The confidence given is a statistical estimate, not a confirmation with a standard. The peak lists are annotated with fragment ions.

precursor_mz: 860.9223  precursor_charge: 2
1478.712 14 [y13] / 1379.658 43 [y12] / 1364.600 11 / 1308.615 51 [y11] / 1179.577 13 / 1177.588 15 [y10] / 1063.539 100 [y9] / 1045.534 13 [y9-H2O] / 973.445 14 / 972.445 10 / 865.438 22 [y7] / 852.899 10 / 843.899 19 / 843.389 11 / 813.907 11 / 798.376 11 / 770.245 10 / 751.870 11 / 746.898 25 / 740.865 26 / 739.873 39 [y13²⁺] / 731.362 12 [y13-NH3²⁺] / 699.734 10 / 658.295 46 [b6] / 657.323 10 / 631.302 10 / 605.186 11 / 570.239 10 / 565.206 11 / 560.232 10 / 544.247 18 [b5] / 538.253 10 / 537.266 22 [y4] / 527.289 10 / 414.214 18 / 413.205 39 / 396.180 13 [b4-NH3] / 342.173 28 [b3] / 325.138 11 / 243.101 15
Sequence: NQVAMNPTNTIFD[+57.0215]AK
Estimated probability: 70%
Alternative assignments: none of these [30%]
Observed mass: 1719.830 Da

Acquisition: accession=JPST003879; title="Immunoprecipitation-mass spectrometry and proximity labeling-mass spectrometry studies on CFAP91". Derived from Mus musculus. Recorded for this sample: method: nanoLC-MS/MS, timsTOF Pro. The peptides result from digestion with trypsin.